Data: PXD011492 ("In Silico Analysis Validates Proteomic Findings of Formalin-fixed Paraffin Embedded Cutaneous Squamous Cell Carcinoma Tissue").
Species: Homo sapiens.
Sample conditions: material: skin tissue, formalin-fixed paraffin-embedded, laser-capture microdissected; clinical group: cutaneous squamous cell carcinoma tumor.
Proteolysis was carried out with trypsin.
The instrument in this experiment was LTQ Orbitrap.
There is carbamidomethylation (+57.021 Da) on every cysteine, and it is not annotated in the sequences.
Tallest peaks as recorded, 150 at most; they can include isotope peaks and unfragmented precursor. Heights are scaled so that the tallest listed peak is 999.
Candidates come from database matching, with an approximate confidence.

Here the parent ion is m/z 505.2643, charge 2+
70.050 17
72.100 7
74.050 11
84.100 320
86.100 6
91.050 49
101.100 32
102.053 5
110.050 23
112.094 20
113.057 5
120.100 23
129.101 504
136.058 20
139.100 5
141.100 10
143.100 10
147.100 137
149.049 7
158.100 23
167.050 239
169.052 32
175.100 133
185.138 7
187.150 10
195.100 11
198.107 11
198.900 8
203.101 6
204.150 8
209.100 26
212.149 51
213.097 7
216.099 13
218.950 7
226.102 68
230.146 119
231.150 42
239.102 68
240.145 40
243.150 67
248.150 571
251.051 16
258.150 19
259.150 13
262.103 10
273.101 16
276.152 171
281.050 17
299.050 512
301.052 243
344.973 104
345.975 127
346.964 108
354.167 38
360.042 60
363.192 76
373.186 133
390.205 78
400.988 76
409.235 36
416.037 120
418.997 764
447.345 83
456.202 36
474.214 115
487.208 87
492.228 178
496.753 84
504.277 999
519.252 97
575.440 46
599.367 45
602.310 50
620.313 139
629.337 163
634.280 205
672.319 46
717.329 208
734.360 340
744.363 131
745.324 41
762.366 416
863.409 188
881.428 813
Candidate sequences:
1. KFNKEDTK (almost certain)
PTMs: none
Monoisotopic mass: 1008.5240 Da
Error: -9.9 ppm
Explained intensity: 40%
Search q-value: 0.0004
From protein: Serpin B3 (SERPINB3, P29508)
Protein positions: 189-196
Order taken from the database: none
What each peak is: 363.192 y3 | 492.228 y4 | 620.313 y5 | 734.360 y6 | 881.428 y7 | 390.205 b3 | 762.366 b6 | 863.409 b7 | 129.101 y1-H2O | 230.146 y2-H2O | 474.214 y4-H2O | 602.310 y5-H2O | 717.329 y6-NH3 | 373.186 b3-NH3 | 629.337 b5-H2O | 744.363 b6-H2O | 496.753 precursor-NH3++ | 487.208 internal-NKED | 519.252 internal-FNKE | 102.053 imm E | 231.150 y2-H2O 13C